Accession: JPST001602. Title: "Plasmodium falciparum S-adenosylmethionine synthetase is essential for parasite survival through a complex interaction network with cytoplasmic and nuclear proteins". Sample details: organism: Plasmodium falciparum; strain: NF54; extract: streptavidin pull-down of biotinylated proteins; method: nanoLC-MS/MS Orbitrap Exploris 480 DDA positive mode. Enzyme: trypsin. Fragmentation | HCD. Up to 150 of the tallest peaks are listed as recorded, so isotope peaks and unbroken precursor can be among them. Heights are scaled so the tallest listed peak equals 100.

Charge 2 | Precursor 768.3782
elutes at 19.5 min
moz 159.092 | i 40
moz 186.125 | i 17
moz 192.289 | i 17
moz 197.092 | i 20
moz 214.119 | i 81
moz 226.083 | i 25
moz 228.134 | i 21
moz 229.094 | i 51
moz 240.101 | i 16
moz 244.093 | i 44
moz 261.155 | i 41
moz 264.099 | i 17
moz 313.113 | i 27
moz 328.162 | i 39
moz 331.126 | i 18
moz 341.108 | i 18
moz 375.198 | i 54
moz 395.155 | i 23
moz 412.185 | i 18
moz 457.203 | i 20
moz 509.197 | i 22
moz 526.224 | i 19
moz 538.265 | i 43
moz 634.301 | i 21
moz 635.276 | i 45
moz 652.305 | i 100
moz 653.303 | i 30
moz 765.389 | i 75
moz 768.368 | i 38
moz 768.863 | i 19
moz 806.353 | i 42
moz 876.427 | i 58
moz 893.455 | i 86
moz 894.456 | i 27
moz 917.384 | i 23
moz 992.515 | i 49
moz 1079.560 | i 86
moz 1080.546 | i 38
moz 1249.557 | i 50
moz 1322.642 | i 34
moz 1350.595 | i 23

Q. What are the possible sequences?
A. VNNESVQINYNNK - very high

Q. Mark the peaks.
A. 652.305 y5, 893.455 y7, 1079.560 y9, 214.119 b2, 765.389 y6, 876.427 y7-NH3, 375.198 y3, 229.094 internal-NN, 992.515 y8, 635.276 y5-NH3, 244.093 internal-NE, 538.265 y4, 261.155 y2, 328.162 b3, 1322.642 y11, 653.303 y5 iso1, 313.113 internal-NES-H2O, 894.456 y7 iso1, 226.083 internal-NE-H2O, 228.134 internal-VQ, 457.203 b4, 197.092 b2-NH3, 526.224 b5-H2O, 331.126 internal-NES, 186.125 a2

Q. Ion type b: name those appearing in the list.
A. b2, b3 and b4.

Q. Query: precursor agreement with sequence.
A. Expected m/z 768.3761; deviation +2.8 ppm.

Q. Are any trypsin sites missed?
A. Zero missed sites.